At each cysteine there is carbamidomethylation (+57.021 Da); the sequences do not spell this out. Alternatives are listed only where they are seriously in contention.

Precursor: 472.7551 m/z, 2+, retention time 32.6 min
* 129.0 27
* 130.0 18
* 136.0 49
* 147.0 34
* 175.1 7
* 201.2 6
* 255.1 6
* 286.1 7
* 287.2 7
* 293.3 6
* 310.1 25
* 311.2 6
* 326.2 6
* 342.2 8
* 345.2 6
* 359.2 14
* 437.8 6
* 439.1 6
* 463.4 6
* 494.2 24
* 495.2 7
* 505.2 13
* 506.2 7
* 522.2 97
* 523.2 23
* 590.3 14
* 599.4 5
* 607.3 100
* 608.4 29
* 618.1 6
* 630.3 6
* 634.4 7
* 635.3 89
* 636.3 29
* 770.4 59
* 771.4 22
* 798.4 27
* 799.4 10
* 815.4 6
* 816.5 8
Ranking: {"RMAYIYK": 0.95}
Modified residues: none
Molecular formula: C44H69N11O10S
Monoisotopic mass: 943.4950 Da
Mass error: +0.7 ppm
Share of listed intensity explained: 72%
Bond coverage: 4 of 6
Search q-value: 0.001
Residues the ladder does not order: R1-A3
Fragment annotation: 129.0 a1 or y1-H2O; 136.0 immonium Y; 147.0 y1; 310.1 y2; 342.2 b3-NH3; 359.2 b3; 505.2 b4-NH3; 522.2 b4; 523.2 b4 isotope; 607.3 a5; 635.3 b5; 636.3 b5 isotope; 770.4 a6 or y6-H2O; 798.4 b6; 799.4 b6 isotope

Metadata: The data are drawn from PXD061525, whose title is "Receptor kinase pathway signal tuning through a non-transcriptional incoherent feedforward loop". This one is from Arabidopsis thaliana. Experimental condition: treatment: CLE45 peptide; material: roots; dose: 20 nM; time: 3 h treatment; extract: anti-GFP immunoprecipitate, gel lane 15-250 kDa. The digest was prepared with trypsin. Instrument of acquisition: Orbitrap Fusion. Fragment m/z values are accurate only to about 0.5.